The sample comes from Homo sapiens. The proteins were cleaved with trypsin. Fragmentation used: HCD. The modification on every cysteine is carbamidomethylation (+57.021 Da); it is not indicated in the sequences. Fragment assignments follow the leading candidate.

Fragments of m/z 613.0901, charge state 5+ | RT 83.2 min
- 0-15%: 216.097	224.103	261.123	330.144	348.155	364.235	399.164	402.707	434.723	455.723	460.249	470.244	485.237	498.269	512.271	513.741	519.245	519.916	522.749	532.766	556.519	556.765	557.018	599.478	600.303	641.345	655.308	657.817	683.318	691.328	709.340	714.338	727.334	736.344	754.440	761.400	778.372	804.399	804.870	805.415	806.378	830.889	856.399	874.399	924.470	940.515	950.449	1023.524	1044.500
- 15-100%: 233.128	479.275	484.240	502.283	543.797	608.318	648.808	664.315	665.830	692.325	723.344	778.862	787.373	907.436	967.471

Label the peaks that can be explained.
216.097,int. SQ
233.128,int. YP-28
261.123,int. YP
330.144,int. PYS-18
348.155,int. PYS
402.707,b7^2+
479.275,y7^2+
484.240,b8^2+
502.283,y4
532.766,b9^2+
543.797,y8^2+
608.318,y9^2+
648.808,b11-18^2+
657.817,b11^2+
665.830,y10^2+
691.328,b6
692.325,b12-18^2+
714.338,y11-18^2+
723.344,y11^2+
754.440,y6-17
778.372,y12-18^2+
778.862,y12-17^2+
787.373,y12^2+
830.889,y13^2+
874.399,y14^2+
940.515,y7-17
950.449,b8-17
967.471,b8

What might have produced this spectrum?
[Carbamyl]-SKASHHIYPYSSSQDDEEWLRPVMR 99%

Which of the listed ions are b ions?
b6, b7, b8, b9 and b11.